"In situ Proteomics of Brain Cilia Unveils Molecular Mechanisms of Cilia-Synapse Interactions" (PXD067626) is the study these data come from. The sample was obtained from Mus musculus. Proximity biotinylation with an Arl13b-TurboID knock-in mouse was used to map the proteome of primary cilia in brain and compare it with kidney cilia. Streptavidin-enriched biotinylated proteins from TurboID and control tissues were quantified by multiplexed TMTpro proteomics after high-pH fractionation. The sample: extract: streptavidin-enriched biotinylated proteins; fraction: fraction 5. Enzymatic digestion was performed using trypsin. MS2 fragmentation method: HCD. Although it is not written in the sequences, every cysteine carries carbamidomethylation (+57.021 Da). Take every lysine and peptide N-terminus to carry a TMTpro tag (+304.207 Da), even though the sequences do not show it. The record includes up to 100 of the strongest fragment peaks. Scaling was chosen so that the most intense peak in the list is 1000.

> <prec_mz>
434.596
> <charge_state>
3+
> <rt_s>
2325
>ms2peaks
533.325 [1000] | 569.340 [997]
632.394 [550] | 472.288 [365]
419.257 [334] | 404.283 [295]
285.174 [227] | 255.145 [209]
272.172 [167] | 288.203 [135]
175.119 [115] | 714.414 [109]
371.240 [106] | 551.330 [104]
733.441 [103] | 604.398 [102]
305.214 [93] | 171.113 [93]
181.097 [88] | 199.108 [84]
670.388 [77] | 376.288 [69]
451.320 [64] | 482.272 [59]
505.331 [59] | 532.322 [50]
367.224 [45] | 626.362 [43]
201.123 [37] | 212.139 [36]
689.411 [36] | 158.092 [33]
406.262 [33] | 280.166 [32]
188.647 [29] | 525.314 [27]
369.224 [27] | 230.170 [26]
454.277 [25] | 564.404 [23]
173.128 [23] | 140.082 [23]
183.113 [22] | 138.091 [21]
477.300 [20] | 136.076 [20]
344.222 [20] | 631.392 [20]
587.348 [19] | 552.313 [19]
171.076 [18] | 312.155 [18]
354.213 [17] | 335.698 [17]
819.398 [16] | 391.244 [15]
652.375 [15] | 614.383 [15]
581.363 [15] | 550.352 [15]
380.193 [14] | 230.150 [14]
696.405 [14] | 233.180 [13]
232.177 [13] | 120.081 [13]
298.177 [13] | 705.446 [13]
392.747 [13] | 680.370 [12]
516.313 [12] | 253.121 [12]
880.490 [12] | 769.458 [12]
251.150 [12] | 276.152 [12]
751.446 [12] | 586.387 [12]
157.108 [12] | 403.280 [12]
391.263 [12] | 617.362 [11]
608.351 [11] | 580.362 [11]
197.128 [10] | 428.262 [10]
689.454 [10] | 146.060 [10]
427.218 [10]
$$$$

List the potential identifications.
VEVTPTVPR (almost certain)

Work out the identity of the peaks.
b2 at 533.325; y5 at 569.340; b3 at 632.394; y4 at 472.288; b1 at 404.283; y5 2+ at 285.174; y2-NH3 at 255.145; y2 at 272.172; y1 at 175.119; y3 at 371.240; y5-H2O at 551.330; b4 at 733.441; a3 at 604.398; cleaved tag at 305.214; internal TP-CO at 171.113; internal TP-H2O at 181.097; internal TP at 199.108; y6 at 670.388; a1 at 376.288; a2 at 505.331; internal VT at 201.123; y1-NH3 at 158.092; internal VTP-H2O at 280.166; y4-H2O at 454.277; internal VT-CO at 173.128; internal VT-H2O at 183.113; y5-NH3 at 552.313; y3-NH3 at 354.213; y6 2+ at 335.698; y6-H2O at 652.375; b3-H2O at 614.383; internal VTP at 298.177; a4 at 705.446; y8-H2O at 880.490; y7 at 769.458; y7-H2O at 751.446; y1-H2O at 157.108; internal VP at 197.128; internal EVTP at 427.218

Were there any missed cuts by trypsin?
No, none.